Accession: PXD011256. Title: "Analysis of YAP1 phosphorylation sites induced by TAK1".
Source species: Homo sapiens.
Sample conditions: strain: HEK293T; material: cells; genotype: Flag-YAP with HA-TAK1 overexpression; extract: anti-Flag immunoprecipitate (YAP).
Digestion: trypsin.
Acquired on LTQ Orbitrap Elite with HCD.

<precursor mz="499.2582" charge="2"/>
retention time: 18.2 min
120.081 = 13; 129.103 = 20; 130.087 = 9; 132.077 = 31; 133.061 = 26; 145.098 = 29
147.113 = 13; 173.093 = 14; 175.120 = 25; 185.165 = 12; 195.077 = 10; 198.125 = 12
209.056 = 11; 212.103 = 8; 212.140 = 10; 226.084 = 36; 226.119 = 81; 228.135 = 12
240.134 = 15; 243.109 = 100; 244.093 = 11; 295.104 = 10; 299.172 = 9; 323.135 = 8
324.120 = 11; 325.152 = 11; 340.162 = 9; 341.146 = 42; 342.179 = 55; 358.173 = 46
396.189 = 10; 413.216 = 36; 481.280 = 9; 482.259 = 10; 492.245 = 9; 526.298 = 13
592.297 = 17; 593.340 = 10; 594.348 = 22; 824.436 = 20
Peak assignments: 133.061 -> y(1)+ +N, 358.173 -> y(3)+ +PQ, 243.109 -> b(2)+ +NQ, 342.179 -> b(3)+ +V, 413.216 -> b(4)+ +A, 526.298 -> b(5)+ +L, 244.093 -> y(2)-NH3+, 340.162 -> y(3)-H2O+, 341.146 -> y(3)-NH3+, 226.084 -> b(2)-NH3+, 325.152 -> b(3)-NH3+, 396.189 -> b(4)-NH3+, 198.125 -> int PQ-CO, 212.103 -> int NP, 226.119 -> int PQ, 228.135 -> int QV, 299.172 -> int QVA
Possible sequences:
1. NQVALNPQN (99%)
PTMs: none
Backbone bonds with an ion: 6 of 8
Protein: Heat shock 70 kDa protein 1A (HSPA1A, P0DMV8)
Neutral mass: 996.502 Da
Cleavage: one end was not made by the enzyme
Order not shown by the fragments: N1-Q2, P7-Q8